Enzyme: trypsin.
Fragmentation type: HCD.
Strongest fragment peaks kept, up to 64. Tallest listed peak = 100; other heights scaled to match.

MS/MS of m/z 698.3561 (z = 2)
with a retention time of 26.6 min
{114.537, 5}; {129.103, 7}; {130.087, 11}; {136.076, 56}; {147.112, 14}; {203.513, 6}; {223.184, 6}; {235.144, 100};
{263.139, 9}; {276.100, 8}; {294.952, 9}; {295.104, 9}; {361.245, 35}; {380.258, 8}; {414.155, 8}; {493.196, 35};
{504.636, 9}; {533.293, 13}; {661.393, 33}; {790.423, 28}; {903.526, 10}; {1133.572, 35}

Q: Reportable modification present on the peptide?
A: Yes, modified as follows: deamidation on N9.

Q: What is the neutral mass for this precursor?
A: Result 1394.698 Da; calc: (m/z − 1.00728) × 2.

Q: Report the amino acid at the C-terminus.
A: Lysine, symbol K.

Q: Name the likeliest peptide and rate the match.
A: YVDDIEKGN[Deamidated]TIK 0.99

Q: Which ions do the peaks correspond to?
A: 129.103 is y1-H2O+; 130.087 is y1-NH3+; 136.076 is immonium Y; 147.112 is y1+; 235.144 is a2+; 263.139 is b2+; 361.245 is y3+; 493.196 is b4+; 533.293 is y5+; 661.393 is y6+; 790.423 is y7+; 903.526 is y8+; 1133.572 is y10+

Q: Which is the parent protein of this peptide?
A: KN motif and ankyrin repeat domain-containing protein 4 (KANK4, Q5T7N3), residues 42 to 53.

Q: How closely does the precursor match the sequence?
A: m/z calculated: 698.3537. Resulting error: +3.4 ppm.

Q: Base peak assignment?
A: The ion at m/z 235.144 is a2+, corresponding to the first 2 residues (YV), charge 1+, minus CO.

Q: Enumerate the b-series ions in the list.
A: b2 and b4.